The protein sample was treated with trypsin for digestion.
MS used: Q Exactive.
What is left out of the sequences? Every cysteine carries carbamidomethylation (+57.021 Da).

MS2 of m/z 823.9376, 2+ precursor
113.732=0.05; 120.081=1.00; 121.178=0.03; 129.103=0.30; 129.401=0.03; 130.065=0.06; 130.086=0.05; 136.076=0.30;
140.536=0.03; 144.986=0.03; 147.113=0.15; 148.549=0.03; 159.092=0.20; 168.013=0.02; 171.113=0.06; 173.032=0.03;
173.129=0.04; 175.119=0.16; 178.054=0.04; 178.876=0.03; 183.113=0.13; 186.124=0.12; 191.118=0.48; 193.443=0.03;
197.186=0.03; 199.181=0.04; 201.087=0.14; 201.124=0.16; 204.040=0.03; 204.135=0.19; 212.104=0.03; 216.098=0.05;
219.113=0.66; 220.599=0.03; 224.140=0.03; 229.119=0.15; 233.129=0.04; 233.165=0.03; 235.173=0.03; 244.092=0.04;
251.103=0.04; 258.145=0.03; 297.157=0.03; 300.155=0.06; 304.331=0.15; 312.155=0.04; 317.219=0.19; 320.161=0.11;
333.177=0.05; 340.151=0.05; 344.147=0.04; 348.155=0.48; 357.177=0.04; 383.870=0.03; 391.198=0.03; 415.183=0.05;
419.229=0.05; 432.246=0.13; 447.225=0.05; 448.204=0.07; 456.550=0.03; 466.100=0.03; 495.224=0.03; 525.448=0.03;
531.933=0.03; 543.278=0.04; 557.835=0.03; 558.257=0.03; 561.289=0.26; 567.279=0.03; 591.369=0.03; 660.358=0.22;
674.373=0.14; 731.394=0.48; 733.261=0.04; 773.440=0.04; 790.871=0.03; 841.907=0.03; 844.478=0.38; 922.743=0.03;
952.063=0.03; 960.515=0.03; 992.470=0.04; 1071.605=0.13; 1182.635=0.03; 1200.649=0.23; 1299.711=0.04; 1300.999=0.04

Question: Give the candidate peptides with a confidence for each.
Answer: FAEVENLLAVEDLGK
Conf.: very strong, 99%
Next best: nothing close

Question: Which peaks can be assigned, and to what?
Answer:
mz,ion
147.113,y1
204.135,y2
317.219,y3
432.246,y4
561.289,y5
660.358,y6
731.394,y7
844.478,y8
1071.605,y10
1200.649,y11
1299.711,y12
219.113,b2
348.155,b3
447.225,b4
129.103,y1-H2O
130.086,y1-NH3
186.124,y2-H2O
543.278,y5-H2O
1182.635,y11-H2O
558.257,b5-H2O
191.118,a2
320.161,a3
419.229,a4
171.113,int AV
201.087,int AE
201.124,int EV-CO
216.098,int EN-CO
229.119,int EV
244.092,int EN
300.155,int AEV
344.147,int VED
357.177,int ENL
415.183,int AVED
120.081,imm F

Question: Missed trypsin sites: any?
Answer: No.

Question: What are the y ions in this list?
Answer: y1, y2, y3, y4, y5, y6, y7, y8, y10, y11 and y12.

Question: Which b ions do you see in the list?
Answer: b2, b3 and b4.

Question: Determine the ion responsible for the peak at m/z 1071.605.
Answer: m/z 1071.605 is y10: the last 10 residues (NLLAVEDLGK), charge 1+.